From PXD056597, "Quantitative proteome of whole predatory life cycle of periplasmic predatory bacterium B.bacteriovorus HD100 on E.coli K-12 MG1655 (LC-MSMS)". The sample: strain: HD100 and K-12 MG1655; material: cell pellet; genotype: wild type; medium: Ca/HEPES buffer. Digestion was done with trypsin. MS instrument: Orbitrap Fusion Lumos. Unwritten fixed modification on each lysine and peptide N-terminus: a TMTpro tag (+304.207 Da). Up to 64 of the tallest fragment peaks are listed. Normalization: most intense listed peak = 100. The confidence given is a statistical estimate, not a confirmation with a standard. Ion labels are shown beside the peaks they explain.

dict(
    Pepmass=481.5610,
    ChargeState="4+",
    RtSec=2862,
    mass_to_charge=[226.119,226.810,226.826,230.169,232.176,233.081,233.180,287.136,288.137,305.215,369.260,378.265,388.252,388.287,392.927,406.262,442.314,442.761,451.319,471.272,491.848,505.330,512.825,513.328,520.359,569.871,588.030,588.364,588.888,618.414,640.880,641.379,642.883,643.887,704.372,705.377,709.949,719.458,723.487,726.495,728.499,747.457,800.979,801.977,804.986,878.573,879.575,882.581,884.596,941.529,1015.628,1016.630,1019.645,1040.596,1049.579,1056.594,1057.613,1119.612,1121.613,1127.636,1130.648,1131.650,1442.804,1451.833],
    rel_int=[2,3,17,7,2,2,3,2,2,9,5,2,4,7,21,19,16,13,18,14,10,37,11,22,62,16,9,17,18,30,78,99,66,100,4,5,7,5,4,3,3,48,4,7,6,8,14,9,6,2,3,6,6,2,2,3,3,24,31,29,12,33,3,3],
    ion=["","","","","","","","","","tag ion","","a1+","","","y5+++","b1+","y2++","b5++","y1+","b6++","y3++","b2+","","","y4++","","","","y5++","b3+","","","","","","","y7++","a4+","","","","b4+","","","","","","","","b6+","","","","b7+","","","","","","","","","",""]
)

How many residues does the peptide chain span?
The peptide is 9 residues long.

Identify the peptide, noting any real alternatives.
- TVLEHGVKK (99%)

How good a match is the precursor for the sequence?
By calculation the m/z is 481.5606, which means an error of +0.7 ppm.

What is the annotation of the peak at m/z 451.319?
m/z 451.319 represents y1+, namely the last residue (K), charge 1+.

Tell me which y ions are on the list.
y1, y2, y3, y4, y5 and y7.